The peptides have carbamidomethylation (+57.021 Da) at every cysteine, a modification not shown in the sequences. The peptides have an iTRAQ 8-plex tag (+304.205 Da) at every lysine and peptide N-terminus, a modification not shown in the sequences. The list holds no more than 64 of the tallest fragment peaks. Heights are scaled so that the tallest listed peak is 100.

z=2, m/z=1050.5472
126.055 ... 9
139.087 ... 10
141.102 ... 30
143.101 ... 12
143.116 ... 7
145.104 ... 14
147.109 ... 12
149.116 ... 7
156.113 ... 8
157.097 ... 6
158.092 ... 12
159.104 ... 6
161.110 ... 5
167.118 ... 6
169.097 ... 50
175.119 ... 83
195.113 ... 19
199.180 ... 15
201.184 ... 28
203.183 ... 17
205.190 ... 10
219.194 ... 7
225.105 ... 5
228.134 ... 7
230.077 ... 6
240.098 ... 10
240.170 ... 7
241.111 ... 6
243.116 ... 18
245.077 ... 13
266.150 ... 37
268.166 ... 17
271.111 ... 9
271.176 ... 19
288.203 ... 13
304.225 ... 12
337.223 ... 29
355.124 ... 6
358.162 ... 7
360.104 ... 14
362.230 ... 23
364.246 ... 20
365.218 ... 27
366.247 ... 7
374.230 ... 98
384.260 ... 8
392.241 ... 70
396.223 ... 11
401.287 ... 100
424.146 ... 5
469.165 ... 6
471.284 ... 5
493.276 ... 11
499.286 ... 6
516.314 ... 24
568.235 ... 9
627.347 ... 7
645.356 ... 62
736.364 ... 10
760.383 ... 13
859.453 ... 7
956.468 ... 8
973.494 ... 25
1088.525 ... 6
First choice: SPPAVQQDNVDEDLIR
Est. probability: 99%
Mods: only the fixed ones | Formula: C82[13C]7H146N25[15N]O32 | Theoretical neutral mass: 2099.0802 Da | Matched intensity: 63% | Bonds covered: 10 of 15 | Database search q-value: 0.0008 | Protein match: Ubiquitin-like modifier-activating enzyme 1 (Uba1, Q5U300) | Position in protein: 369-384
Identified fragments: 141.102 = int(PA-CO), 158.092 = y1-NH3+, 167.118 = int(PP-CO), 169.097 = int(PA), 175.119 = y1+, 195.113 = int(PP), 228.134 = int(VQ), 230.077 = int(DN), 245.077 = int(DE), 266.150 = int(PPA), 268.166 = int(PAV), 271.176 = y2-NH3+, 288.203 = y2+, 358.162 = int(EDL), 360.104 = int(DED), 364.246 = a1+, 365.218 = int(PPAV), 384.260 = y3-NH3+, 392.241 = b1+, 396.223 = int(PAVQ), 401.287 = y3+, 471.284 = b2-H2O+, 493.276 = int(PPAVQ), 499.286 = y4-NH3+, 516.314 = y4+, 627.347 = y5-H2O+, 645.356 = y5+, 760.383 = y6+, 859.453 = y7+, 956.468 = y8-NH3+, 973.494 = y8+, 1088.525 = y9+

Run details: The specimen is from Rattus rattus. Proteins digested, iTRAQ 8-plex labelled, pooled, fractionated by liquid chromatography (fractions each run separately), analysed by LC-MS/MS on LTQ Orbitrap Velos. Digestion: trypsin. Note that the data were acquired on LTQ Orbitrap Velos with HCD fragmentation.